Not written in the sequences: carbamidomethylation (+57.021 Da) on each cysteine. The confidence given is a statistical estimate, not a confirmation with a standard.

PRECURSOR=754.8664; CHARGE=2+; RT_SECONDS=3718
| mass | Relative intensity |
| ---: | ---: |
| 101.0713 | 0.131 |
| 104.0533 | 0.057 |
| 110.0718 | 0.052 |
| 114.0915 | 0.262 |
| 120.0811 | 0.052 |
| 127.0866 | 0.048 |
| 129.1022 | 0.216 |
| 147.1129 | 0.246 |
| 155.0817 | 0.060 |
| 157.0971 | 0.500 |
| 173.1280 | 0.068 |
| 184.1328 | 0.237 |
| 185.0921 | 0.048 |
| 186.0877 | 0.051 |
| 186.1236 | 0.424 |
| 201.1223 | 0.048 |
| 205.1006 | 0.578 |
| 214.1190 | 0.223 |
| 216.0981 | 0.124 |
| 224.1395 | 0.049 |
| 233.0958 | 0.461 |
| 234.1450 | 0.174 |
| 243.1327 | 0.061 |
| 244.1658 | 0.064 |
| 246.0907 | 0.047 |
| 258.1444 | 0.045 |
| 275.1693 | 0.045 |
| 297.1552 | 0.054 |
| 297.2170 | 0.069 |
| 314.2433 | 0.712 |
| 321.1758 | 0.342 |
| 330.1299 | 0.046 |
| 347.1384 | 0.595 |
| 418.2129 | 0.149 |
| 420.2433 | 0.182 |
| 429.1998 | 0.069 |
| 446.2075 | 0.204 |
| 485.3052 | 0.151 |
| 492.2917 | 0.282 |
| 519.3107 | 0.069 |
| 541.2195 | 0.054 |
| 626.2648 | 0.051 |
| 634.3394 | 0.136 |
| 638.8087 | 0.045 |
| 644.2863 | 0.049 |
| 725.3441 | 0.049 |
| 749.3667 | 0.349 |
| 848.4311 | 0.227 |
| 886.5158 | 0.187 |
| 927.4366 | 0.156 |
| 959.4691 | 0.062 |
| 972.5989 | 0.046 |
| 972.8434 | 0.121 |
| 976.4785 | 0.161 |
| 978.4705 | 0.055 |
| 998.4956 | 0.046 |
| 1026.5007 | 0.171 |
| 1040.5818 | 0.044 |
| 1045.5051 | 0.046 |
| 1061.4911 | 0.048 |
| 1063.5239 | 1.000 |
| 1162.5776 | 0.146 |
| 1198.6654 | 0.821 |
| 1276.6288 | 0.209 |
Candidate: TMNVSQVDDVVSSK (99%)
Mass error: -0.4 ppm; Matched intensity: 58%; Measured neutral mass: 1507.718 Da; Residues whose order the peaks leave open: T1-M2
Peak identities:
147.11: y1 +K
234.15: y2 +S
321.18: y3 +S
420.24: y4 +V
519.31: y5 +V
634.34: y6 +D
749.37: y7 +D
848.43: y8 +V
976.48: y9 +Q
1063.52: y10 +S
1162.58: y11 +V
1276.63: y12 +N
233.10: b2 +TM
347.14: b3 +N
446.21: b4 +V
129.10: y1-H2O
959.47: y9-NH3
1045.51: y10-H2O
205.10: a2
418.21: a4
186.12: internal NV-CO
214.12: internal NV
216.10: internal SQ
246.09: internal MN
330.13: internal VDD
429.20: internal VDDV
101.07: imm(Q)
104.05: imm(M)

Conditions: Organism of origin: Homo sapiens. Sample conditions: method: Q Exactive, LC-MS/MS. Fragmentation technique: HCD.